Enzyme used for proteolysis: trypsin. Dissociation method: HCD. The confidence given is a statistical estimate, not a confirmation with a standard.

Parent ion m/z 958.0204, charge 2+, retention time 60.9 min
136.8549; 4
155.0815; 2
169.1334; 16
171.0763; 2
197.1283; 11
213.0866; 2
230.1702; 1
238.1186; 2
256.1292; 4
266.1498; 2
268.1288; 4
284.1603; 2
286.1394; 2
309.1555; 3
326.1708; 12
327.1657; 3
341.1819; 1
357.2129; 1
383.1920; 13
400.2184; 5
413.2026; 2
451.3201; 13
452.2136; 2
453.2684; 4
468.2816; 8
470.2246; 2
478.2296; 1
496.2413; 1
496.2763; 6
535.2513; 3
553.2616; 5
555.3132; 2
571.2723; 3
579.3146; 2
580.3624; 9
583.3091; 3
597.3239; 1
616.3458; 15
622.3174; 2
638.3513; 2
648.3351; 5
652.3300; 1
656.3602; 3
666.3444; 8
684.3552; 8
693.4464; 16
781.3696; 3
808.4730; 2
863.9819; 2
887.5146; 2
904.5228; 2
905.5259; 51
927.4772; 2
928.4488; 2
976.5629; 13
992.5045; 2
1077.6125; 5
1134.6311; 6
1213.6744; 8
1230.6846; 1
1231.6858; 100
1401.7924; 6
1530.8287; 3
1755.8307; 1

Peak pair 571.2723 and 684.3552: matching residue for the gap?
The step is 113.0829; leucine or isoleucine (L/I) has residue mass 113.0841 and matches it.

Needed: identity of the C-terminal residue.
The residue is lysine (K).

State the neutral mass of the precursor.
With 1.00728 as the proton mass, (m/z − 1.00728) × 2 = 1914.026 Da.

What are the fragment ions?
1231.6858 (y_9+), 905.5259 (y_5+), 169.1334 (internal PV-CO), 693.4464 (y_3+), 616.3458 (y_9++), 451.3201 (y_1+), 976.5629 (y_6+), 383.1920 (internal PVEG), 326.1708 (internal PVE), 197.1283 (internal PV), 580.3624 (y_2+), 666.3444 (b_7-H2O+), 684.3552 (b_7+), 1213.6744 (y_9-H2O+), 496.2763 (internal PVEGL), 1134.6311 (y_8+), 1401.7924 (y_11+), 553.2616 (b_6-H2O+), 1077.6125 (y_7+), 256.1292 (internal PGT), 268.1288 (b_3-H2O+), 571.2723 (b_6+), 327.1657 (internal PGTA), 656.3602 (a_7+), 1530.8287 (y_12+), 808.4730 (y_4+), 284.1603 (internal SPV), 413.2026 (internal SPVE), 213.0866 (internal PD), 155.0815 (internal PG), 286.1394 (b_3+), 863.9819 (y_14++), 171.0763 (b_2-H2O+), 238.1186 (internal PGT-H2O), 992.5045 (b_11-H2O+), 887.5146 (y_5-H2O+), 266.1498 (internal SPV-H2O), 496.2413 (b_5-H2O+)

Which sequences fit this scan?
TSPVEGLPGTAPDLEK(+304.21)
Estimated confidence: 99%

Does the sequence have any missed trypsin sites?
The peptide contains none.

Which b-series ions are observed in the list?
b3, b6 and b7.

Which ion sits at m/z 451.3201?
Peak m/z 451.3201 -> y_1+: the last residue (K), charge 1+.